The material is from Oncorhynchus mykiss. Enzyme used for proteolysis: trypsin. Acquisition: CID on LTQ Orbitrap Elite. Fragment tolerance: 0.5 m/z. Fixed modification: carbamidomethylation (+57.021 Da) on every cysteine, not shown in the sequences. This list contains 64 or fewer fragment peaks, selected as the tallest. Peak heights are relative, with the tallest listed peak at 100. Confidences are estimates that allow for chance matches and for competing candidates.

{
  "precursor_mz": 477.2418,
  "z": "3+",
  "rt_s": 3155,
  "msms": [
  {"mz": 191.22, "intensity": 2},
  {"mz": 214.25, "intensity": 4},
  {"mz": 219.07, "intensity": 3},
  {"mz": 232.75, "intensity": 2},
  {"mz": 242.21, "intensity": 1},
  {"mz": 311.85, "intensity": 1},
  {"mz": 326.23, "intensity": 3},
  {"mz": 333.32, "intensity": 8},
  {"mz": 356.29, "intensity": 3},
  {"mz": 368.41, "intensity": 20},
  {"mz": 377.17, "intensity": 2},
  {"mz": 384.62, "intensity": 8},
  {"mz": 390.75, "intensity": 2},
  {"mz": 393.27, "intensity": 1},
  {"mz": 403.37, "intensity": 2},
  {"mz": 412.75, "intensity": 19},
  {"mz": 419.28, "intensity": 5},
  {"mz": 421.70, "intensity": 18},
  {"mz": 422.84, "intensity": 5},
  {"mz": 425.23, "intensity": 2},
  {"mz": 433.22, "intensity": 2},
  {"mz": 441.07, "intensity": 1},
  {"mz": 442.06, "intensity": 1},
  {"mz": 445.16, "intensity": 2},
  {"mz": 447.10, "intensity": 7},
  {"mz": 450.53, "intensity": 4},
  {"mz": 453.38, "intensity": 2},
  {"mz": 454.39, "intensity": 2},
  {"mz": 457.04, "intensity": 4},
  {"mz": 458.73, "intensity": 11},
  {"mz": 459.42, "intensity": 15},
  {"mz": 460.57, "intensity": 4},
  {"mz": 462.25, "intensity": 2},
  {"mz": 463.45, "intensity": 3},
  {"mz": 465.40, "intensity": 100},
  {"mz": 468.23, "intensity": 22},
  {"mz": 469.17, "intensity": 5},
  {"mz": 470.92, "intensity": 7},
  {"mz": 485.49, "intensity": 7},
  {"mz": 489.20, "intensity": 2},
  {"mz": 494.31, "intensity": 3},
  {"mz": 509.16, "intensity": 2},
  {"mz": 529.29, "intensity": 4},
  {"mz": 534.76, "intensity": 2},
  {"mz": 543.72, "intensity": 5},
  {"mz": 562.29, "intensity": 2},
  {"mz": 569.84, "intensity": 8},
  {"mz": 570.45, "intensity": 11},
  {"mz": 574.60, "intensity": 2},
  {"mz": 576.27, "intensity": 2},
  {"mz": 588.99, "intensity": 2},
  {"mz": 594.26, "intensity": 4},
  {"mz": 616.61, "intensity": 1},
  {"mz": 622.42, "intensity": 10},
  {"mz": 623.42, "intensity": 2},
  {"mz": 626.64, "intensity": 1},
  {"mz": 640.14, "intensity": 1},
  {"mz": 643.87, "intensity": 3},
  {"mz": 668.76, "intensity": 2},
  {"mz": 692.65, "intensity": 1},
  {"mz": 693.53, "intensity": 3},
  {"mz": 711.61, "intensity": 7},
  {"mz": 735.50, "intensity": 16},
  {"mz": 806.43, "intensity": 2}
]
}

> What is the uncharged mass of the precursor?
1428.704 Da [(m/z − 1.00728) × 3].

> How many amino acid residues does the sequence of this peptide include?
13 amino acid residues.

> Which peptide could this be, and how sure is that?
#1 ELTMLGYGTMVSK	firm, 99%

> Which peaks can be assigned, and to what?
b3-H2O = 326.23, y3 = 333.32, y8-H2O^2 = 412.75, y8^2 = 421.70, b8^2 = 433.22, y10^2 = 543.72, b5-H2O = 570.45, y11^2 = 594.26, y6 = 622.42, y6 isotope = 623.42

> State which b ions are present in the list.
b8.